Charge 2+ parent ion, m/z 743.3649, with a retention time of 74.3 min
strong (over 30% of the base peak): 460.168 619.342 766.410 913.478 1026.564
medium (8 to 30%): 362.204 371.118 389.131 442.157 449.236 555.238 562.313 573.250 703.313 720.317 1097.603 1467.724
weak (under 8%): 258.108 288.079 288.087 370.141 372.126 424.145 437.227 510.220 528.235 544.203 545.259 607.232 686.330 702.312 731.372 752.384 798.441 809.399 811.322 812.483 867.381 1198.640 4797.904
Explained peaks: 913.478 = y9; 1026.564 = y10; 460.168 = b5; 766.410 = y8; 619.342 = y7; 573.250 = b6; 442.157 = b5-H2O; 389.131 = b4; 1097.603 = y11; 562.313 = y6; 449.236 = y5; 362.204 = y4; 720.317 = b7; 371.118 = b4-H2O; 555.238 = b6-H2O; 1198.640 = y12; 867.381 = b8; 288.079 = b3; 702.312 = b7-H2O; 545.259 = a6
Interpretation: DGDTAIFFGLSGTGK
Estimated probability: 99%
PTMs: none | Precursor error: +0.4 ppm | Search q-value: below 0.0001 | Source protein: Phosphoenolpyruvate carboxykinase (ATP) (pckA, A5FK68) | Taxon: Flavobacterium johnsoniae

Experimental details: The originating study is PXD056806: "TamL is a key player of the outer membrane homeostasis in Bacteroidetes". Biological source: Flavobacterium johnsoniae. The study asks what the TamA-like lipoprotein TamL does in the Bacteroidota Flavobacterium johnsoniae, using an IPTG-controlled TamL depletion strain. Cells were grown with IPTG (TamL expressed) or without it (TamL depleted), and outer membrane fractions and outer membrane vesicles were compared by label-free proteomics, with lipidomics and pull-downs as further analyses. Proteins were cut into peptides with trypsin. Tandem mass spectra were obtained on timsTOF Pro.